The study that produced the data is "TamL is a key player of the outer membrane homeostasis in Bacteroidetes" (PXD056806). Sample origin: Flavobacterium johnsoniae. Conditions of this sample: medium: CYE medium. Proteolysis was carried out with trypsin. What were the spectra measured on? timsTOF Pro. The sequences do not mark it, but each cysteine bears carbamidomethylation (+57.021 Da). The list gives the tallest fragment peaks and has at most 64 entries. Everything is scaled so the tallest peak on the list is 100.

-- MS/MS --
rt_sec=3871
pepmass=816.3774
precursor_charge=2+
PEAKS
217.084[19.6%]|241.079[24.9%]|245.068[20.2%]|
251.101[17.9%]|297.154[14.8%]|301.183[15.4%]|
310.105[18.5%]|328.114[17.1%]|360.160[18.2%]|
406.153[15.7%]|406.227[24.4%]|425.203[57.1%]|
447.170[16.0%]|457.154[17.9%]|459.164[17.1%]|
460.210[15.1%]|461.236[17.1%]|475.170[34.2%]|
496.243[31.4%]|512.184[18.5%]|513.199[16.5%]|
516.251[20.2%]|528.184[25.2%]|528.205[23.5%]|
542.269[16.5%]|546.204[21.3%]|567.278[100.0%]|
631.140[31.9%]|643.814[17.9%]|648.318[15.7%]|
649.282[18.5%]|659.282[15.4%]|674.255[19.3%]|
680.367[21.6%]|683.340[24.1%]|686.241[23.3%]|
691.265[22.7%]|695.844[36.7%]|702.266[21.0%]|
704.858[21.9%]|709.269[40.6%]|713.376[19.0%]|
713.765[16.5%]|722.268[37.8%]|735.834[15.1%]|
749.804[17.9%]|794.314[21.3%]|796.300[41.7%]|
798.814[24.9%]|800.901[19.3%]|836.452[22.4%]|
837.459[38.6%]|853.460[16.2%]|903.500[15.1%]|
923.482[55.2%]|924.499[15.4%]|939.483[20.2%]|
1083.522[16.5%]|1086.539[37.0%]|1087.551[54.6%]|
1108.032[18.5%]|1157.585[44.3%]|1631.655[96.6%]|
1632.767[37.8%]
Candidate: N[Deamidated]ETEAYSGLVAAYDK (very strong)
Modifications: deamidation on N1
Molecular formula: C71H106N16O28
Precursor mass error: +2.4 ppm
Share of listed intensity explained: 34%
Backbone bonds with an ion: 8 of 14
Protein match: Starch-binding associating with outer membrane (SAMN05444388_101373, A0A1M5GES7)
Order taken from the database: N1-T3, G8-V10, Y13-K15
Labelled peaks: {"y5+": 567.28, "y3+": 425.20, "y9+": 923.48, "y11+": 1157.59, "b7+": 796.30, "b6+": 709.27, "y10+": 1086.54, "b4+": 475.17, "y4+": 496.24, "y8+": 836.45, "b5+": 546.20, "a2+": 217.08, "b4-H2O+": 457.15, "y12++": 643.81, "b3-H2O+": 328.11, "a4+": 447.17}